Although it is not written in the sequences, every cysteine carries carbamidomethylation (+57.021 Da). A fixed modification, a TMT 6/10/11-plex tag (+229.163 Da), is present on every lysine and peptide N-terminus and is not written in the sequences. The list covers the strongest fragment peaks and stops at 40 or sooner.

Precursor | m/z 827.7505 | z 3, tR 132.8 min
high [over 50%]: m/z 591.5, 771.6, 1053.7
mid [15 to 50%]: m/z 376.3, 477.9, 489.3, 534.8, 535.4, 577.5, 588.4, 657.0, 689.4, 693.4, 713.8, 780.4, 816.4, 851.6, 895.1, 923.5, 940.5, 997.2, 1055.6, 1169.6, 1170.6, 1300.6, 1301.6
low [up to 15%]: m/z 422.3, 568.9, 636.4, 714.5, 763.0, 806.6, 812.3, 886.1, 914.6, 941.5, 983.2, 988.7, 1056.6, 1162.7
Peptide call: GAMVTHQNIMNDCSGFIK (0.99)
PTMs: only the fixed ones
Chemical formula: C100[13C]8H175N27[15N]2O31S3
Precursor error: -3.4 ppm
Matched intensity: 81%
Bond coverage: 12 of 17
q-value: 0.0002
Protein: Long-chain-fatty-acid--CoA ligase 1 (Acsl1, P18163)
Protein positions: 286-303
Taxon: Rattus norvegicus
Neutral mass: 2480.230 Da
Order not shown by the fragments: G1-V4, H6-Q7, F16-I17
Fragment assignments: 376.3 is y1, 477.9 is b7++, 489.3 is y2 or b3, 534.8 is b8++, 588.4 is b4, 591.5 is b9++, 636.4 is y3, 657.0 is b10++, 689.4 is b5, 693.4 is y4, 713.8 is b11++, 771.6 is b12++, 780.4 is y5, 851.6 is b13++, 886.1 is b14-H2O++, 895.1 is b14++, 914.6 is b15-H2O++, 923.5 is b15++ or y6-NH3, 940.5 is y6, 941.5 is y6 iso1, 997.2 is y15++ or b16++, 1053.7 is b17++, 1055.6 is y7, 1056.6 is y7 iso1, 1169.6 is y8, 1170.6 is y8 iso1, 1300.6 is y9, 1301.6 is y9 iso1

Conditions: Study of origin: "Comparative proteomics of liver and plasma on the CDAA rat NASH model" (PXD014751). Species sampled: Rattus norvegicus. Sample details: strain: Han Wistar (RjHan:WI); time: 12 weeks on diet; diet: CDAA and CSAA animals mixed in one TMT plex. Enzymatic digestion was performed using trypsin. Tandem mass spectra were obtained on Orbitrap Fusion Lumos by means of CID fragmentation. Expect fragment mass errors of up to 0.5 m/z.